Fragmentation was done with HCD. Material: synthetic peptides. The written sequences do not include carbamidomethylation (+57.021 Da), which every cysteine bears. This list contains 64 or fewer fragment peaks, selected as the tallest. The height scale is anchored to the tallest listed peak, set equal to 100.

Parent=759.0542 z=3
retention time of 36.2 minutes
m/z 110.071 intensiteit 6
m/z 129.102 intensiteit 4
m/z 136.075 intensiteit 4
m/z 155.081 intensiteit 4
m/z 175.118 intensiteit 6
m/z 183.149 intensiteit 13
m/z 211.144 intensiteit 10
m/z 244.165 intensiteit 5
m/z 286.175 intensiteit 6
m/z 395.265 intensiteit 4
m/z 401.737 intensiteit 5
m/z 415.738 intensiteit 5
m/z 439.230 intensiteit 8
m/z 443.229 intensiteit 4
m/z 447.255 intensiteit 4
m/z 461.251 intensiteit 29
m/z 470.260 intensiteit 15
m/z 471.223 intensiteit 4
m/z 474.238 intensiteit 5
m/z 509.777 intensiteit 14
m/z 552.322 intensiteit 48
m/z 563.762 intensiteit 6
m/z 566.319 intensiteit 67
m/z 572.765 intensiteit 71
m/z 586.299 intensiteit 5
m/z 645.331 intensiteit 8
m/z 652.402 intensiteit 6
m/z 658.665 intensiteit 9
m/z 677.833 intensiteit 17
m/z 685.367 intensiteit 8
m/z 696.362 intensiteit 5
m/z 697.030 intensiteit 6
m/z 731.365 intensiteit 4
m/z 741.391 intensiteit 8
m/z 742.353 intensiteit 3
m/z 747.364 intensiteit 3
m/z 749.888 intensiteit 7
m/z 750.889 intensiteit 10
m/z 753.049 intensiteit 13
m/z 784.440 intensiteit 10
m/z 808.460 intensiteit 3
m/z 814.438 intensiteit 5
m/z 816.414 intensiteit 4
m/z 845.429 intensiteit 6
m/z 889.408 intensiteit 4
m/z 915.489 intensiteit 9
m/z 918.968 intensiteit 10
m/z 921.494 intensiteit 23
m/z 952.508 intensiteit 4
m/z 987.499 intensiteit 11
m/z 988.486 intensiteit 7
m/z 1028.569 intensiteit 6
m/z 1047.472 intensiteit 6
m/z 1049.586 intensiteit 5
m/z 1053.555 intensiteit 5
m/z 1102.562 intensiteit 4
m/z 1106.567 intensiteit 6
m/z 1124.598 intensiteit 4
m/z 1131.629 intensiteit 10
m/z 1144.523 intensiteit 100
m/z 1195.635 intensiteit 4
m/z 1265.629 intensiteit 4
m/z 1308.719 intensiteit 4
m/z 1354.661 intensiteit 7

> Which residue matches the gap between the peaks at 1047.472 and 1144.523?
The distance between the peaks is 97.051, which fits the residue mass of proline (P), 97.053.

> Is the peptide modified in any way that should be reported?
No, nothing to report.

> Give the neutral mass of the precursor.
2274.141 Da = 3 × (m/z − 1.00728).

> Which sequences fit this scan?
TSIHFVVHPLPGTEDQLNDR - 99%

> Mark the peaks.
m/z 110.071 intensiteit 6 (immonium H)
m/z 129.102 intensiteit 4 (unassigned)
m/z 136.075 intensiteit 4 (unassigned)
m/z 155.081 intensiteit 4 (int. PG)
m/z 175.118 intensiteit 6 (y1)
m/z 183.149 intensiteit 13 (int. PL-CO)
m/z 211.144 intensiteit 10 (int. PL)
m/z 244.165 intensiteit 5 (unassigned)
m/z 286.175 intensiteit 6 (unassigned)
m/z 395.265 intensiteit 4 (unassigned)
m/z 401.737 intensiteit 5 (unassigned)
m/z 415.738 intensiteit 5 (unassigned)
m/z 439.230 intensiteit 8 (b4)
m/z 443.229 intensiteit 4 (unassigned)
m/z 447.255 intensiteit 4 (unassigned)
m/z 461.251 intensiteit 29 (b8^2+)
m/z 470.260 intensiteit 15 (unassigned)
m/z 471.223 intensiteit 4 (int. DQLN)
m/z 474.238 intensiteit 5 (unassigned)
m/z 509.777 intensiteit 14 (b9^2+)
m/z 552.322 intensiteit 48 (unassigned)
m/z 563.762 intensiteit 6 (y10-H2O^2+)
m/z 566.319 intensiteit 67 (b10^2+)
m/z 572.765 intensiteit 71 (y10^2+)
m/z 586.299 intensiteit 5 (b5)
m/z 645.331 intensiteit 8 (y5)
m/z 652.402 intensiteit 6 (unassigned)
m/z 658.665 intensiteit 9 (y17^3+)
m/z 677.833 intensiteit 17 (y12^2+)
m/z 685.367 intensiteit 8 (b6)
m/z 696.362 intensiteit 5 (y18^3+)
m/z 697.030 intensiteit 6 (unassigned)
m/z 731.365 intensiteit 4 (unassigned)
m/z 741.391 intensiteit 8 (unassigned)
m/z 742.353 intensiteit 3 (y6-H2O)
m/z 747.364 intensiteit 3 (unassigned)
m/z 749.888 intensiteit 7 (unassigned)
m/z 750.889 intensiteit 10 (unassigned)
m/z 753.049 intensiteit 13 (precursor-H2O^3+)
m/z 784.440 intensiteit 10 (b7)
m/z 808.460 intensiteit 3 (unassigned)
m/z 814.438 intensiteit 5 (unassigned)
m/z 816.414 intensiteit 4 (unassigned)
m/z 845.429 intensiteit 6 (y15^2+)
m/z 889.408 intensiteit 4 (y7)
m/z 915.489 intensiteit 9 (unassigned)
m/z 918.968 intensiteit 10 (y16^2+)
m/z 921.494 intensiteit 23 (b8)
m/z 952.508 intensiteit 4 (unassigned)
m/z 987.499 intensiteit 11 (y17^2+)
m/z 988.486 intensiteit 7 (unassigned)
m/z 1028.569 intensiteit 6 (unassigned)
m/z 1047.472 intensiteit 6 (y9)
m/z 1049.586 intensiteit 5 (unassigned)
m/z 1053.555 intensiteit 5 (unassigned)
m/z 1102.562 intensiteit 4 (unassigned)
m/z 1106.567 intensiteit 6 (unassigned)
m/z 1124.598 intensiteit 4 (unassigned)
m/z 1131.629 intensiteit 10 (b10)
m/z 1144.523 intensiteit 100 (y10)
m/z 1195.635 intensiteit 4 (unassigned)
m/z 1265.629 intensiteit 4 (unassigned)
m/z 1308.719 intensiteit 4 (unassigned)
m/z 1354.661 intensiteit 7 (y12)